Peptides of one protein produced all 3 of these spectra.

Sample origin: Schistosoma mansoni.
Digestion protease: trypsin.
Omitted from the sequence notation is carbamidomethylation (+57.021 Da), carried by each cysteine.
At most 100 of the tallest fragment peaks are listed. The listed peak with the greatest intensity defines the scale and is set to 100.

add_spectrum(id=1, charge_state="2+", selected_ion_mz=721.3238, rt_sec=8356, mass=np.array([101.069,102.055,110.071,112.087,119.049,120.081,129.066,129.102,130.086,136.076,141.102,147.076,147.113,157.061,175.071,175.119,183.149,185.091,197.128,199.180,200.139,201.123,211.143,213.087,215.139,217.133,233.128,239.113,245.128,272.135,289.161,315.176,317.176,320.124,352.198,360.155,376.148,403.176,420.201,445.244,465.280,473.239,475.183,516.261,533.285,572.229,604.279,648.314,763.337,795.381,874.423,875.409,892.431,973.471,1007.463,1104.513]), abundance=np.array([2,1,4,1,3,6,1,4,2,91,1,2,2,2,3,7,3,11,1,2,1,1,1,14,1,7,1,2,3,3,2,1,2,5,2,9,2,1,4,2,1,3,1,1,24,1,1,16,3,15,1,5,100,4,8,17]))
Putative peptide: SSYPDPFDLMNR
Posterior probability: 0.99
Peak annotations: 175.119 y1, 289.161 y2, 420.201 y3, 533.285 y4, 648.314 y5, 795.381 y6, 892.431 y7, 1007.463 y8, 1104.513 y9, 175.071 b2, 272.135 y2-NH3, 403.176 y3-NH3, 516.261 y4-NH3, 874.423 y7-H2O, 875.409 y7-NH3, 157.061 b2-H2O, 320.124 b3-H2O, 147.076 a2, 185.091 internal PD-CO, 213.087 internal PD, 217.133 internal PF-CO, 245.128 internal PF, 360.155 internal DPF, 376.148 internal YPD, 473.239 internal PFDL, 475.183 internal DPFD, 604.279 internal PFDLM, 112.087 immonium R-NH3, 120.081 immonium F, 136.076 immonium Y

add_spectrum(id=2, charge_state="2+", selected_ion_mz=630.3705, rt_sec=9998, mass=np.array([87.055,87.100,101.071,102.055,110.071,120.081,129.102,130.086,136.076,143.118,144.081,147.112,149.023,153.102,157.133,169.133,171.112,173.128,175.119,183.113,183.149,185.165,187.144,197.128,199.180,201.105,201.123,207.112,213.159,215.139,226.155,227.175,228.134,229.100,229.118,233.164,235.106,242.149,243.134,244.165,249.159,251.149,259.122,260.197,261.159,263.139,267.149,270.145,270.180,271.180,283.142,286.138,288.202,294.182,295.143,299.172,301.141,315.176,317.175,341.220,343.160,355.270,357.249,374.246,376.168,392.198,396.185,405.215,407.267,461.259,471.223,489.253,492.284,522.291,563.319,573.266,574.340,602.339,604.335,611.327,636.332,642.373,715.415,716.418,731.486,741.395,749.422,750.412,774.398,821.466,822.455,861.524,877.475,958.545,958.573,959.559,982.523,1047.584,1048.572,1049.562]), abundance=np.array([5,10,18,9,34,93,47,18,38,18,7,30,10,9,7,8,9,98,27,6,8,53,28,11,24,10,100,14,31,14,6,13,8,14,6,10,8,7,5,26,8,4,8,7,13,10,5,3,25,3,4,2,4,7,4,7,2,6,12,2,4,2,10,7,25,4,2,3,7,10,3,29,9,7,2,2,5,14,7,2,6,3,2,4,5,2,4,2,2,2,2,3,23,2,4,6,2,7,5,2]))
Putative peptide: VLGIGALNDFLK
Posterior probability: 0.99
Peak annotations: 147.112 y1, 260.197 y2, 407.267 y3, 522.291 y4, 636.332 y5, 749.422 y6, 877.475 y8, 1047.584 y10, 213.159 b2, 270.180 b3, 129.102 y1-H2O, 130.086 y1-NH3, 982.523 b10-H2O, 185.165 a2, 228.134 internal GIG, 242.149 internal IGA, 299.172 internal ALN, 341.220 internal LGIG, 343.160 internal LND, 87.055 immonium N, 120.081 immonium F

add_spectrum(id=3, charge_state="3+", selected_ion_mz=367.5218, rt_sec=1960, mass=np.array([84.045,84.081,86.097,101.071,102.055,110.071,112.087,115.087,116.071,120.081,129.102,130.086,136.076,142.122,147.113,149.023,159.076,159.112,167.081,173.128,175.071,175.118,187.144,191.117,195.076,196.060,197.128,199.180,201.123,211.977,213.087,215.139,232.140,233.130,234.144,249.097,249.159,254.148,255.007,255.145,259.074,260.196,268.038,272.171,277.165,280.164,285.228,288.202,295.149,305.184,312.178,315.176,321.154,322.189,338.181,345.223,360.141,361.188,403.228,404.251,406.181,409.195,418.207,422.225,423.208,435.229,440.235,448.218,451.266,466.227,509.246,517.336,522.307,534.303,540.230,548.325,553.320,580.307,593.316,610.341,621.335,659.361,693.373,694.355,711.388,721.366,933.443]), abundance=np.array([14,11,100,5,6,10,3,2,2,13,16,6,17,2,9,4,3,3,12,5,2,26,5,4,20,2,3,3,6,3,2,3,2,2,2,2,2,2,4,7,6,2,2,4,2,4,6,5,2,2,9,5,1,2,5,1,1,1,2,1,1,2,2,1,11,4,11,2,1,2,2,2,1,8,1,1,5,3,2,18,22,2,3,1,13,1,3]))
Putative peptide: EM(ox)LTGLQHR
Posterior probability: 0.99
Peak annotations: 175.118 y1, 312.178 y2, 440.235 y3, 553.320 y4, 277.165 y4^2, 610.341 y5, 711.388 y6, 295.149 y2-NH3, 422.225 y3-H2O, 423.208 y3-NH3, 593.316 y5-NH3, 693.373 y6-H2O, 694.355 y6-NH3, 213.087 b2-CH4SO, 259.074 b2-H2O, 102.055 a1, 159.076 internal TG, 187.144 internal LT-CO, 197.128 internal LT-H2O, 215.139 internal LT, 84.045 immonium E-H2O, 86.097 immonium L/I, 101.071 immonium Q, 110.071 immonium H, 112.087 immonium R-NH3

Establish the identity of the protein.
Major egg antigen (A0A5K4F2D7).

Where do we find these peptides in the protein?
EMLTGLQHR (29-37), SSYPDPFDLMNR (94-105), VLGIGALNDFLK (122-133).

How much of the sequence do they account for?
Coverage = 33/364 residues = 9%.